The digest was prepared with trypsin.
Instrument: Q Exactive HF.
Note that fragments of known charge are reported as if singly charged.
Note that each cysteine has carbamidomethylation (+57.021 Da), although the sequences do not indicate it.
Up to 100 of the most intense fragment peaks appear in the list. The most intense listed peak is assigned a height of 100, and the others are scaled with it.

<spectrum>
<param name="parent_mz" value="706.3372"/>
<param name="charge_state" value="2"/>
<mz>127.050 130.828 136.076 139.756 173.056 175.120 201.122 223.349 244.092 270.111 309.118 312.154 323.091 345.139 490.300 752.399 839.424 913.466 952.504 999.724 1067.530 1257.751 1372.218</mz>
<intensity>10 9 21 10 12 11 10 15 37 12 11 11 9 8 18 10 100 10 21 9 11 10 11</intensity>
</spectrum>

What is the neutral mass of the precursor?
1410.660 Da, where the mass equals 2 times (m/z − 1.00728).

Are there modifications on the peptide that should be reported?
No.

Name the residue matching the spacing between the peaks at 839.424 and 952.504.
The observed gap, 113.080, agrees with the residue mass of leucine or isoleucine (L/I), 113.084.

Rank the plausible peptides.
GDATDISFDTTLR, probability 0.99

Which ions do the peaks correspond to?
- b2+, 173.06
- y1+, 175.12
- internal IS, 201.12
- b3+, 244.09
- b4+, 345.14
- y4+, 490.30
- y6+, 752.40
- y7+, 839.42
- y8+, 952.50
- y9+, 1067.53

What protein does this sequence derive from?
Frg1 protein (SMACR_05801, A0A8S8ZMY1), residues 206 to 218.

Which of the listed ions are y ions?
y1, y4, y6, y7, y8 and y9.

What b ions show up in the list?
b2, b3 and b4.

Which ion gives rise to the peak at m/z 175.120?
The identity of the m/z 175.120 peak is y1+: the last residue (R), charge 1+.